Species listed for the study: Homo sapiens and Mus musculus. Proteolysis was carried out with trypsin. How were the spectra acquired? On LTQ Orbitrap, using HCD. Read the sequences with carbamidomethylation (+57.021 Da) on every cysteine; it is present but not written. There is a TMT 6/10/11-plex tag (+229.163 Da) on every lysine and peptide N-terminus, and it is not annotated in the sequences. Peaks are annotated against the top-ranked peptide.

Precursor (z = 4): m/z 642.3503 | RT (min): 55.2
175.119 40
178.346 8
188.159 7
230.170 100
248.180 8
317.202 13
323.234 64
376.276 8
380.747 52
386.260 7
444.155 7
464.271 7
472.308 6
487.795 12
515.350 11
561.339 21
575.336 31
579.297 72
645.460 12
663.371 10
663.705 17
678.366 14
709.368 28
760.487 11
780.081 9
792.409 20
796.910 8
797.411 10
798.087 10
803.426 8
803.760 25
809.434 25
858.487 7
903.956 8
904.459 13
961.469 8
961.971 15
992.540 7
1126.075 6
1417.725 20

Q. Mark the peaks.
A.
175.119,y1 +R
645.460,y3 +LK
323.234,y3++
760.487,y4 +D
380.747,y4++
487.795,y6++ +VD
1417.725,y10
709.368,y10++
663.371,y13+++ +VNK
317.202,b1 +S
464.271,b2 +F
579.297,b3 +D
678.366,b4 +V
792.409,b5 +N
575.336,b6++ +K
796.910,b10++
903.956,b12++ +VD
961.469,b13++ +D
515.350,y2-NH3
858.487,y5-NH3
444.155,internal-PGCE
472.308,internal-NK
230.170,cleaved tag
663.705,y13+++ isotope
797.411,b10++ isotope
904.459,b12++ isotope
961.971,b13++ isotope

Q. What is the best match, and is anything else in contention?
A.
- SFDVNKPGCEVDDLKR (prob. 0.99)